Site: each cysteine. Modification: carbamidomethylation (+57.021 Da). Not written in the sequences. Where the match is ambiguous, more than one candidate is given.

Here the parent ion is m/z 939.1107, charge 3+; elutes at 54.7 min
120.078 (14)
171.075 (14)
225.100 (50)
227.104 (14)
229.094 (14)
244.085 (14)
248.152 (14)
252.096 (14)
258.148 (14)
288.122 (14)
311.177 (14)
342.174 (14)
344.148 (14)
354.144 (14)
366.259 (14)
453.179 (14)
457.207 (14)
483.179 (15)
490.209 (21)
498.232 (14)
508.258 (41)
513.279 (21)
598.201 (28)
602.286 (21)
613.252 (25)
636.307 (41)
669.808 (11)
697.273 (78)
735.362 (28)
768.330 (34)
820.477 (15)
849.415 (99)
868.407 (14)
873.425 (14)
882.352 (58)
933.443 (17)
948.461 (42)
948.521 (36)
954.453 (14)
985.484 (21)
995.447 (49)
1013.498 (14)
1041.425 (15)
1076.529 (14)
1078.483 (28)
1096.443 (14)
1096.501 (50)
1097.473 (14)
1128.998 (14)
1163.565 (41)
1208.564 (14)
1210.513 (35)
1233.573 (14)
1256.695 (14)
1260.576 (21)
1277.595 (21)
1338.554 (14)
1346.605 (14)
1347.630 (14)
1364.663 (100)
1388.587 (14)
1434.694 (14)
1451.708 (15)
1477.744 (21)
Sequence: SHEEDVANLTNQISNSQVNVQMETK
Probability: 99%
Mods: none
Elemental formula: C114H187N35O46S
Theoretical neutral mass: 2814.3090 Da
Precursor error: +0.4 ppm
Measured neutral mass: 2814.310 Da
Residues whose order the peaks leave open: S1-H2, Q17-V18, Q21-K25
Fragment annotation: 1364.66: y12 | 849.42: y7 | 697.27: b6 | 882.35: b8 | 225.10: b2 | 1096.50: b10 | 995.45: b9 | 636.31: y5 | 1163.57: y10 | 1210.51: b11 | 768.33: b7 | 598.20: b5 | 735.36: y6 | 1078.48: b10-H2O | 1277.60: y11 | 1260.58: y11-NH3 | 1477.74: y13 | 933.44: p-NH3^3 | 483.18: b4 | 344.15: int. EDV | 354.14: b3 | 498.23: b9^2 | 1076.53: y9 | 1347.63: y12-NH3 | 669.81: b12^2

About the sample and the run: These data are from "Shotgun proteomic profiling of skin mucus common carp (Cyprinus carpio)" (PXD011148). Species: Cyprinus carpio. Digestion: trypsin. Which instrument? TripleTOF 5600.